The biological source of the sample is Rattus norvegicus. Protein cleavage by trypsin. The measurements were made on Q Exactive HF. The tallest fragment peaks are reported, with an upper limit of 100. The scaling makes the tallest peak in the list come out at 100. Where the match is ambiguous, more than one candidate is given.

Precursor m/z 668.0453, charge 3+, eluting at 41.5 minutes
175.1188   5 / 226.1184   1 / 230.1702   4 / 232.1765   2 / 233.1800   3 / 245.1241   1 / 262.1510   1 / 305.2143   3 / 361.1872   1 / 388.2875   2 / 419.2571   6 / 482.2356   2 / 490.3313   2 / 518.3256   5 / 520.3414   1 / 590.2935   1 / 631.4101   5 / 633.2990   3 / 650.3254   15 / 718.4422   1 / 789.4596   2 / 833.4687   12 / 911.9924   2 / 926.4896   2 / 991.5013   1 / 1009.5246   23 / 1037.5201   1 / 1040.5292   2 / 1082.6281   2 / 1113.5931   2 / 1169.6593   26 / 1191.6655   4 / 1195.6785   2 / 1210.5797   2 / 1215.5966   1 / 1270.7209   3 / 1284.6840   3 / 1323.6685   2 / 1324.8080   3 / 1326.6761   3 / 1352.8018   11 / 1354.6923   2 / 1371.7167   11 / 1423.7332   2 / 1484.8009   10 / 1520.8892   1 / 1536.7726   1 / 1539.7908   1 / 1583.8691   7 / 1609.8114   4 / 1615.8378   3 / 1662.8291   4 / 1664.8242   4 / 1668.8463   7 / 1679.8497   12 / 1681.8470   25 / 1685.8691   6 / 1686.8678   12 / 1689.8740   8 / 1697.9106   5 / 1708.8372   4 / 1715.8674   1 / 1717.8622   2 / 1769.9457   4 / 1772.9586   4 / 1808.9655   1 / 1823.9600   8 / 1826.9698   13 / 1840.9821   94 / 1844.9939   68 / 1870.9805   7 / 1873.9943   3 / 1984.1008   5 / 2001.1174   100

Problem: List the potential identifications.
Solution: [TMTpro]-NVLSDSK[TMTpro]PAGYSR (prob. 99%)

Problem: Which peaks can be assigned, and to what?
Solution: y1 175.1188 | internal-PAG 226.1184 | y2-NH3 245.1241 | y2 262.1510 | tag ion 305.2143 | b1 419.2571 | y4 482.2356 | a2 490.3313 | b2 518.3256 | b3 631.4101 | y6-NH3 633.2990 | y6 650.3254 | b4 718.4422 | b10^2 789.4596 | b5 833.4687 | y7 1082.6281 | y8 1169.6593 | y9 1284.6840 | a7 1324.8080 | b7 1352.8018 | y10-NH3 1354.6923 | y10 1371.7167 | y11 1484.8009 | b9 1520.8892 | y12 1583.8691

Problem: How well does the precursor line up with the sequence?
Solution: Theoretical m/z 668.0453; mass error 0.0 ppm.

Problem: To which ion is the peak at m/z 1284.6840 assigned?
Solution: m/z 1284.6840 is identified as y9, representing the last 9 residues (DSKPAGYSR), charge 1+.

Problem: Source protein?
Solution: Coronin-1B (Coro1b, O89046), residues 410 to 422.

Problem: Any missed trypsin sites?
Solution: Zero.